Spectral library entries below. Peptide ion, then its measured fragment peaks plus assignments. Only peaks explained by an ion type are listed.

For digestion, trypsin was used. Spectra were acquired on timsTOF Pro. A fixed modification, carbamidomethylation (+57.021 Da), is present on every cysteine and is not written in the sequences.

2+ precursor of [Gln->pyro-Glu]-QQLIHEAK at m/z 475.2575
249.099;16 HE-H2O internal, 267.106;25 HE internal, 329.181;15 y3-H2O, 353.181;27 b3, 380.190;20 IHE internal,
451.227;19 IHEA internal, 466.240;15 y4-H2O, 466.750;26 prec-NH3++, 484.252;100 y4, 579.321;21 y5-H2O,
597.329;85 y5, 603.321;23 b5, 710.417;42 y6, 715.336;22 b6-NH3, 732.366;17 b6,
821.453;15 y7-NH3
Chance of being right: 0.99